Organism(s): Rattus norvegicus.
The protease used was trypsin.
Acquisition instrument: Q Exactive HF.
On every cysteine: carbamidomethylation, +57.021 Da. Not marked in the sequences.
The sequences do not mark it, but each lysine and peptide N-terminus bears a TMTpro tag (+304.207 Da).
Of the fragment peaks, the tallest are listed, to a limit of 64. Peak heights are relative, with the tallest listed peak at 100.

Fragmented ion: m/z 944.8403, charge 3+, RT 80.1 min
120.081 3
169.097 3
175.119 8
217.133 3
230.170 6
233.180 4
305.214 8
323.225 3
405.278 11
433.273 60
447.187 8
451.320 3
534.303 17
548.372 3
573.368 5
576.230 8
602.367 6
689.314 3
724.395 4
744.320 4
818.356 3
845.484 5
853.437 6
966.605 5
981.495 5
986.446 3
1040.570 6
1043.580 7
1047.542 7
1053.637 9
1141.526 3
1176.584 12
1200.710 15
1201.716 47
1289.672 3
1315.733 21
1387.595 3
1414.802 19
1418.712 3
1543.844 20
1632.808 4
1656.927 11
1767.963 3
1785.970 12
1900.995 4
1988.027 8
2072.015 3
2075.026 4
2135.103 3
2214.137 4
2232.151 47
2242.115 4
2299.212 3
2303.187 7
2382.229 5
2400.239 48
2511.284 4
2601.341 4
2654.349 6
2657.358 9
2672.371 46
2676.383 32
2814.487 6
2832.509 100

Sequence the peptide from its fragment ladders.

The precursor's neutral mass is 2831.499 Da, given m/z 944.8403 and charge 3+.

y ladder, read from the C-terminal end, beginning with water plus a proton (19.018):
y1 175.119: +156.101 = R
y? 534.303: +359.184 = a stretch that the mass alone does not identify
y? 966.605: +432.302 = K(+304.21)
y? 1053.637: +87.032 = S
y? 1200.710: +147.073 = F
y? 1315.733: +115.023 = D
y? 1414.802: +99.069 = V
y? 1543.844: +129.042 = E
y? 1656.927: +113.083 = L/I
y? 1785.970: +129.043 = E
y? 1900.995: +115.025 = D
y? 1988.027: +87.032 = S
y? 2135.103: +147.076 = F
y? 2232.151: +97.048 = P
y? 2303.187: +71.036 = A
y? 2400.239: +97.052 = P
Gap from the last y ion to MH+: 432.27 = Q with the terminal +304.21

b series, N-terminal end first, starting from the mass of a proton (1.007):
b1 433.273: +432.266 = Q with the terminal +304.21
b? 845.484: +412.211 = a stretch that the mass alone does not identify
b? 1047.542: +202.058 = a gap, perhaps A + M, or D + S
b? 1176.584: +129.042 = E
b? 1289.672: +113.088 = L/I
b? 1418.712: +129.040 = E
b? 1632.808: +214.096 = a gap, perhaps D + V
b? 2299.212: +666.404 = a stretch that the mass alone does not identify

What the steps support is QPAPFSDELEVDFSK[359.184]R; they leave the rest open. I and L are not distinguished.

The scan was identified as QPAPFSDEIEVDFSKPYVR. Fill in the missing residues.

359.184 Da is PYV, whose residues add up to 359.185.
Calculated mass 2831.499 Da; observed 2831.499 Da.

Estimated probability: 99%
Fragment assignments:
Imm-F: 120.081
internal PA: 169.097
y1: 175.119
tag ion: 305.214
a1: 405.278
b1: 433.273
internal PFSD: 447.187
y4: 534.303
a3: 573.368
internal PFSDE: 576.230
internal PFSDEI: 689.314
b5: 845.484
y5: 966.605
b7: 1047.542
y6: 1053.637
b8: 1176.584
y7: 1200.710
b9: 1289.672
y8: 1315.733
y9: 1414.802
b10: 1418.712
y10: 1543.844
b12: 1632.808
y11: 1656.927
y12-H2O: 1767.963
y12: 1785.970
y13: 1900.995
y14: 1988.027
y15: 2135.103
y16-H2O: 2214.137
y16: 2232.151
b15: 2299.212
y17: 2303.187
y18-H2O: 2382.229
y18: 2400.239
precursor: 2832.509